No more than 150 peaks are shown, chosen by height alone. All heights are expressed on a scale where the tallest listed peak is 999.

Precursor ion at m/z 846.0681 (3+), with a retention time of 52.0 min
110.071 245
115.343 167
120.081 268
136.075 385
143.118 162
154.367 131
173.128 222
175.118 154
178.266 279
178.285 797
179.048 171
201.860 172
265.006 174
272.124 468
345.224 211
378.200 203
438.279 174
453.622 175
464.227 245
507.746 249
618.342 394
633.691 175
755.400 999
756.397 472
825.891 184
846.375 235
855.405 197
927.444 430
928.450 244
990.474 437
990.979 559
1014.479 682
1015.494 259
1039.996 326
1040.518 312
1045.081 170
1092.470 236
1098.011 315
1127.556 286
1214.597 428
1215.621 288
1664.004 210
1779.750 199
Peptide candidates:
* DGVADVSIEDSVISLSGDHC[Carbamidomethyl]IIGR with a sodium ion in place of a proton (+21.982 Da); the site is not settled (0.90)
Ion assignments: imm(H) = 110.071, y1 = 175.118, b3 = 272.124, y3 = 345.224, y6(2+) = 378.200, y8(2+) = 464.227, y9(2+) = 507.746, y5 = 618.342, y6 = 755.400, y6 isotope = 756.397, y15(2+) = 825.891, y8 = 927.444, y8 isotope = 928.450, y18(2+) = 990.474, y18(2+) isotope = 990.979, y9 = 1014.479, y19(2+) = 1039.996, y10 = 1127.556, y11 = 1214.597

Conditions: The sample was prepared from Homo sapiens. Conditions of this sample: material: conditioned medium; strain: leader subpopulation. Digested with trypsin. Instrument = Thermo Orbitrap Fusion Lumos Tribrid; fragmentation = HCD.